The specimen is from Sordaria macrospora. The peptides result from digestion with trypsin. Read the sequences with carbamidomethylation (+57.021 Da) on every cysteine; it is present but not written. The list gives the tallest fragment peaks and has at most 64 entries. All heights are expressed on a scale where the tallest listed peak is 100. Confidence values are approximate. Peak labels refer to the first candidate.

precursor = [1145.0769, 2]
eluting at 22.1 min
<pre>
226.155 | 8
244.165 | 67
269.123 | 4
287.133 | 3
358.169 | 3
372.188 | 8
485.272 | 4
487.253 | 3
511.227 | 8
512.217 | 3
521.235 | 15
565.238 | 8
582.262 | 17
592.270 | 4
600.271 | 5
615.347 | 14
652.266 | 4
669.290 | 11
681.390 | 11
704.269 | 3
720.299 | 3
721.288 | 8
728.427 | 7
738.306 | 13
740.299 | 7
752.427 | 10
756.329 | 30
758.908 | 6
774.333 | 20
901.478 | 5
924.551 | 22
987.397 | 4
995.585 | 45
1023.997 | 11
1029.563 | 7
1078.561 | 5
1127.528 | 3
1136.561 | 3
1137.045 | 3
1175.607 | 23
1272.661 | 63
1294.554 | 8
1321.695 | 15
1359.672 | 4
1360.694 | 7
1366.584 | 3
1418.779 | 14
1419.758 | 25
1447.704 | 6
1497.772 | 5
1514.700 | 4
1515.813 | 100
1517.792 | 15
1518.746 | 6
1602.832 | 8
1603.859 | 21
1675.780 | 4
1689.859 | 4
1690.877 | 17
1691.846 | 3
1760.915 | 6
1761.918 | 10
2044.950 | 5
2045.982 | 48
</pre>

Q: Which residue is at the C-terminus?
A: Lysine, written K.

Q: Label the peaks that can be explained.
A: 244.17 is y2 +PK, 487.25 is y4 +QD, 615.35 is y5 +K, 728.43 is y6 +I, 924.55 is y8 +PV, 995.59 is y9 +A, 1321.70 is y12 +PND, 1418.78 is y13 +P, 1515.81 is y14 +P, 1602.83 is y15 +S, 1689.86 is y16 +S, 1760.92 is y17 +A, 600.27 is b7, 774.33 is b9 +SS, 1294.55 is b14, 2045.98 is b21, 226.16 is y2-H2O, 511.23 is b6-H2O, 512.22 is b6-NH3, 582.26 is b7-H2O, 669.29 is b8-H2O, 756.33 is b9-H2O, 1136.56 is precursor-NH3++, 269.12 is int QGT-H2O, 287.13 is int QGT, 358.17 is int GTQA, 372.19 is int KQD, 485.27 is int IKQD, 521.24 is int PPPND, 592.27 is int PPPNDA, 681.39 is int PVIKQD, 1761.92 is y17 13C

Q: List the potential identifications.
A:
#1 GGQGTQASSPPPNDAPVIKQDPK (very high)

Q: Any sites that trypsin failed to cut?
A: The sequence shows 1: after K19.